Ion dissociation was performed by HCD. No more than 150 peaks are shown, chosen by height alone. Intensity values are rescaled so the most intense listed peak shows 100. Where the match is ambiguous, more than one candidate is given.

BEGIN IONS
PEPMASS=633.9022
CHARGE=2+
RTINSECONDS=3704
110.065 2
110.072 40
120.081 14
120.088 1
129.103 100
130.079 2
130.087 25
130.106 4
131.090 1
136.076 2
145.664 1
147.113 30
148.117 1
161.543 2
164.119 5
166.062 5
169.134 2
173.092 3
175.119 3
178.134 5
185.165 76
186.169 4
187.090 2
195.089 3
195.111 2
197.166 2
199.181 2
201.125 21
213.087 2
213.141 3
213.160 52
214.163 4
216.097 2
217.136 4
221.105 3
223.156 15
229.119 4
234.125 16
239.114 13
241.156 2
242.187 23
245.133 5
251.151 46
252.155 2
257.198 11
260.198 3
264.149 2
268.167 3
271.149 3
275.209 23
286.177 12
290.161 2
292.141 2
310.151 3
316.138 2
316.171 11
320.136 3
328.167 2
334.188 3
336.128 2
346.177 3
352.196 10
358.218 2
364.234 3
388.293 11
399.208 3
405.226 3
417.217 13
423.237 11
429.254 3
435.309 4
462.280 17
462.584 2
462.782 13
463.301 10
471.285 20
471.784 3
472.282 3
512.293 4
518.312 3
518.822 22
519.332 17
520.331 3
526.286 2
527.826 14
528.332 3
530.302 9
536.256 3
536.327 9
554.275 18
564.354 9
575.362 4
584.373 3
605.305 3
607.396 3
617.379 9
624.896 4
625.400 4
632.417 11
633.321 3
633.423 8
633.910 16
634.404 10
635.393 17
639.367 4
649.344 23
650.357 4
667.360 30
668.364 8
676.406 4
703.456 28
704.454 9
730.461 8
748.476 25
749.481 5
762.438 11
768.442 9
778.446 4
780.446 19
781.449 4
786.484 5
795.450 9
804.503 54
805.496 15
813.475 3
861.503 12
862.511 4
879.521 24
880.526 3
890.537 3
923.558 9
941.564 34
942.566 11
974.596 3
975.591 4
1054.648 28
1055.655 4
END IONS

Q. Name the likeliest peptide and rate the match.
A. VILHTALMLKK
How sure: confident

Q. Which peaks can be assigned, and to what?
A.
147.113 → y1 +K
275.209 → y2 +K
388.293 → y3 +L
519.332 → y4 +M
703.456 → y6 +AL
804.503 → y7 +T
941.564 → y8 +H
471.285 → y8++
1054.648 → y9 +L
527.826 → y9++
584.373 → y10++ +I
213.160 → b2 +VI
463.301 → b4 +LH
564.354 → b5 +T
748.476 → b7 +AL
879.521 → b8 +M
129.103 → y1-H2O
130.087 → y1-NH3
257.198 → y2-H2O
923.558 → y8-H2O
462.280 → y8-H2O++
518.822 → y9-H2O++
575.362 → y10-H2O++
617.379 → b6-H2O
730.461 → b7-H2O
861.503 → b8-H2O
974.596 → b9-H2O
185.165 → a2
435.309 → a4
624.896 → p-H2O++
173.092 → internal TA
217.136 → internal LM-CO
221.105 → internal HT-H2O
223.156 → internal LH-CO
239.114 → internal HT
242.187 → internal LK
245.133 → internal LM
251.151 → internal LH
268.167 → internal TAL-H2O
286.177 → internal TAL
292.141 → internal HTA-H2O
310.151 → internal HTA
316.171 → internal ALM
334.188 → internal LHT-H2O
352.196 → internal LHT
358.218 → internal LML
364.234 → internal ILH
417.217 → internal TALM
423.237 → internal LHTA
429.254 → internal ALML
110.072 → H immonium
130.106 → y1-H2O iso1
131.090 → y1-NH3 iso1
148.117 → y1 iso1
186.169 → a2 iso1
214.163 → b2 iso1
252.155 → internal LH iso1
462.782 → y8-H2O++ iso1
471.784 → y8++ iso1
472.282 → y8++ iso2
520.331 → y4 iso1
528.332 → y9++ iso1
625.400 → p-H2O++ iso1
704.454 → y6 iso1
749.481 → b7 iso1
862.511 → b8-H2O iso1
880.526 → b8 iso1
942.566 → y8 iso1
1055.655 → y9 iso1